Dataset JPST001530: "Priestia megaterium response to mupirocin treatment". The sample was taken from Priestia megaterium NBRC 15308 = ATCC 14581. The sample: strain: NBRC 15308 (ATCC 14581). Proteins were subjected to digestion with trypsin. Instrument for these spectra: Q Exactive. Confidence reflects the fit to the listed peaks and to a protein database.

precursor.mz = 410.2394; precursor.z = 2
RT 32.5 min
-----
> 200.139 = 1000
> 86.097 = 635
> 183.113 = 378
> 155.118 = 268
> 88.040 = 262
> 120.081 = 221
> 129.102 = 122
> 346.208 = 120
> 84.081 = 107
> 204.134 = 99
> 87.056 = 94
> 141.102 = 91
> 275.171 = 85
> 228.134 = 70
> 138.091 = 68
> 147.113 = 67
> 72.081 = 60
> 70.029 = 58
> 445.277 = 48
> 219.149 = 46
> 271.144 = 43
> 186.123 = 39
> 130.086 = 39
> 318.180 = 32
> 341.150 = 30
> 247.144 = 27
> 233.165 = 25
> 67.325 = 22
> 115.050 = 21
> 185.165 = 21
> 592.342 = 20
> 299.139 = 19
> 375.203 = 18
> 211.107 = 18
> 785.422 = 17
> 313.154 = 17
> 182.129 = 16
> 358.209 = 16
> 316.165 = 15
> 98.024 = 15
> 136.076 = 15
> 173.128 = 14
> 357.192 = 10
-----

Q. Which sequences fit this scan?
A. NLFVAAGK (firm)

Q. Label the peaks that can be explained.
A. 147.113 [y1], 204.134 [y2], 275.171 [y3], 346.208 [y4], 445.277 [y5], 592.342 [y6], 228.134 [b2], 375.203 [b3], 129.102 [y1-H2O], 130.086 [y1-NH3], 186.123 [y2-H2O], 211.107 [b2-NH3], 357.192 [b3-H2O], 87.056 [a1], 200.139 [a2], 219.149 [FV-CO internal], 247.144 [FV internal], 318.180 [FVA internal], 72.081 [imm(V)], 84.081 [imm(K-NH3)], 86.097 [imm(L/I)], 120.081 [imm(F)]

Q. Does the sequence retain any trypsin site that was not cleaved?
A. None.

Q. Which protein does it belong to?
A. Small ribosomal subunit protein uS4 (rpsD, A0A0B6A8F5), residues 70 to 77.

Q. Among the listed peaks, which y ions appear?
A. y1, y2, y3, y4, y5 and y6.

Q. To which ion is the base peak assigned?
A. What appears at m/z 200.139 is a2, namely the first 2 residues (NL), charge 1+, minus CO.